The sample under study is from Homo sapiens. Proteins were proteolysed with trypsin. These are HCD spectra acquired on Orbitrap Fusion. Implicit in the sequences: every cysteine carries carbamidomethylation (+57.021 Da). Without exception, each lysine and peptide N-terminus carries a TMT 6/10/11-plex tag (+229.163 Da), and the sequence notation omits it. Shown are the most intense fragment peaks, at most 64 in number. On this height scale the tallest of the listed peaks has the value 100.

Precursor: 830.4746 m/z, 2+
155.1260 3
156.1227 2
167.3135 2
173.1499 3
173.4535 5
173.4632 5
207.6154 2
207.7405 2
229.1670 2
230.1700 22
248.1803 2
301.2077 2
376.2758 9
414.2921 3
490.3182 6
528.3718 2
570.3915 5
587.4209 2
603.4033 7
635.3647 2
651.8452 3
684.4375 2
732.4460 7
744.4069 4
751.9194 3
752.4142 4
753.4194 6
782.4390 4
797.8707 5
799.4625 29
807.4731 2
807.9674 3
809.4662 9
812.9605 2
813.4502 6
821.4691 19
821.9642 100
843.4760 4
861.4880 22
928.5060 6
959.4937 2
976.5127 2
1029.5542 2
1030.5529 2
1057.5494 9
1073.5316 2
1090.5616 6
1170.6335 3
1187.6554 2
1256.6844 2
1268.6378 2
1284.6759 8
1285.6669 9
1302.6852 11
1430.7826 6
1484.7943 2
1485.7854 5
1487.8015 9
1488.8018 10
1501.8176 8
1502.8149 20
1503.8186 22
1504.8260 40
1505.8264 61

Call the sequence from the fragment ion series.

The 2+ precursor at m/z 830.4746 corresponds to a neutral mass of 1658.935 Da.

y ladder (C-terminus first), start = water + proton (19.018):
y1 376.2758: +357.2580 = K(+229.16)
y2 490.3182: +114.0424 = N
y3 603.4033: +113.0851 = L/I
y4 732.4460: +129.0427 = E
y5 861.4880: +129.0420 = E
y6 976.5127: +115.0247 = D
y7 1090.5616: +114.0489 = N
Final y -> MH+: 569.38 = a gap, not read here

Start at 1.007 (a proton) and follow the b series from the N-terminus:
b1 301.2077: +300.2004 = A with the terminal +229.16
b2 414.2921: +113.0844 = L/I
b3 570.3915: +156.0994 = R
b4 684.4375: +114.0460 = N
b5 799.4625: +115.0250 = D
b6 928.5060: +129.0435 = E
b7 1057.5494: +129.0434 = E
b8 1170.6335: +113.0841 = L/I
b9 1284.6759: +114.0424 = N
Delta (MH+ - H2O - last b): 357.26 = K(+229.16)

Peptide matched to the spectrum: AIRNDEELNK, computed mass 1658.936 Da. These steps cannot tell L from I.

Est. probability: 99%
Peaks accounted for: 821.9642 [prec-NH3++] | 799.4625 [b(5)] | 230.1700 [whole tag] | 861.4880 [y(5)] | 821.4691 [prec-H2O++] | 376.2758 [y(1)] | 1057.5494 [b(7)] | 1284.6759 [b(9)] | 603.4033 [y(3)] | 732.4460 [y(4)] | 490.3182 [y(2)] | 928.5060 [b(6)] | 1090.5616 [y(7)] | 570.3915 [b(3)] | 782.4390 [b(5)-NH3] | 843.4760 [y(5)-H2O] | 1170.6335 [b(8)] | 414.2921 [b(2)] | 976.5127 [y(6)] | 301.2077 [b(1)] | 684.4375 [b(4)] | 1073.5316 [y(7)-NH3] | 1256.6844 [a(9)] | 1030.5529 [a(7) iso1] | 1029.5542 [a(7)] | 959.4937 [y(6)-NH3]